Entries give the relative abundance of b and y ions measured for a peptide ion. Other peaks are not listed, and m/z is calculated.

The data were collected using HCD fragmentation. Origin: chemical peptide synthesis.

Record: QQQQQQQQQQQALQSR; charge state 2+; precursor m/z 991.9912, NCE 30
175.119(23) = y1
257.124(78) = b2
262.151(76) = y2
385.183(61) = b3
390.210(100) = y3
503.294(74) = y4
513.242(35) = b4
574.331(77) = y5
641.300(28) = b5
702.389(66) = y6
769.359(16) = b6
830.448(62) = y7
897.417(13) = b7
958.506(79) = y8
1025.476(9) = b8
1086.565(79) = y9
1214.624(73) = y10
1342.682(73) = y11
1470.741(47) = y12
1598.799(23) = y13
1726.858(13) = y14

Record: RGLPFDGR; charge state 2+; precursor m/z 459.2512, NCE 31
175.119(6) = y1
214.130(2) = b2
232.140(100) = y2
296.148(2) = y5²⁺
327.214(9) = b3
347.167(1) = y3
424.267(1) = b4
494.236(1) = y4
571.335(7) = b5
591.289(13) = y5
686.362(73) = b6
704.373(3) = y6
743.383(5) = b7
761.394(15) = y7

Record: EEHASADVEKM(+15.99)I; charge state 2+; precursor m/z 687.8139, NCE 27
279.137(68) = y2
396.151(50) = b3
407.232(31) = y3
467.188(36) = b4
536.275(10) = y4
554.221(14) = b5
558.771(65) = y10²⁺
622.267(50) = b11²⁺
625.258(8) = b6
635.343(20) = y5
740.285(24) = b7
750.370(11) = y6
839.353(22) = b8
908.439(47) = y8
968.396(56) = b9
979.477(30) = y9
1096.491(100) = b10

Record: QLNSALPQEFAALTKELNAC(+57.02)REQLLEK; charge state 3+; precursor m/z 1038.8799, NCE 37
147.113(21) = y1
242.150(70) = b2
356.193(13) = b3
389.239(13) = y3
502.324(14) = y4
514.262(23) = b5
866.457(21) = y14²⁺
922.999(9) = y15²⁺
994.036(10) = y17²⁺
1067.570(12) = y18²⁺
1075.556(20) = y8
1132.091(13) = y19²⁺
1146.594(23) = y9
1244.647(100) = y21²⁺
1260.636(25) = y10
1336.707(8) = y23²⁺
1373.721(31) = y11
1484.774(12) = b14
1502.763(40) = y12
1630.858(22) = y13
1731.906(49) = y14
1844.990(15) = y15
1916.027(12) = y16

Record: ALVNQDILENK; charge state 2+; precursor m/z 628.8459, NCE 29
147.113(6) = y1
185.128(100) = b2
261.156(32) = y2
284.197(18) = b3
390.198(25) = y3
398.240(6) = b4
430.230(3) = y7²⁺
487.251(10) = y8²⁺
503.282(41) = y4
526.298(4) = b5
536.785(12) = y9²⁺
593.327(3) = y10²⁺
616.366(20) = y5
641.325(5) = b6
731.393(36) = y6
754.409(3) = b7
859.452(29) = y7
867.493(1) = b8
973.495(95) = y8
996.536(1) = b9
1072.563(50) = y9
1185.647(1) = y10

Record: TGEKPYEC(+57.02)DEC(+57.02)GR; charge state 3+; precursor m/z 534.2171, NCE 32
159.076(52) = b2
175.119(17) = y1
196.589(6) = y3²⁺
232.140(26) = y2
288.119(11) = b3
318.624(5) = y5²⁺
338.669(5) = b6²⁺
392.171(75) = y3
398.639(27) = y6²⁺
403.190(16) = b7²⁺
416.214(10) = b4
513.267(5) = b5
521.214(87) = y4
540.719(5) = b9²⁺
593.219(64) = y9²⁺
636.241(100) = y5
657.266(50) = y10²⁺
676.330(48) = b6
721.787(15) = y11²⁺
750.298(81) = y12²⁺
796.271(93) = y6
805.373(47) = b7
925.314(16) = y7
1080.430(7) = b9
1088.377(9) = y8
1185.430(53) = y9

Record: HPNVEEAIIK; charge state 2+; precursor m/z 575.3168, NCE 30
147.113(69) = y1
235.119(72) = b2
260.197(47) = y2
349.162(1) = b3
353.661(6) = b6²⁺
373.281(6) = y3
389.180(9) = b7²⁺
444.318(12) = y4
448.230(2) = b4
506.787(100) = y9²⁺
573.361(8) = y5
577.273(4) = b5
702.403(13) = y6
706.315(13) = b6
777.353(51) = b7
801.472(22) = y7
890.437(58) = b8
915.515(52) = y8
1003.521(15) = b9
1012.567(72) = y9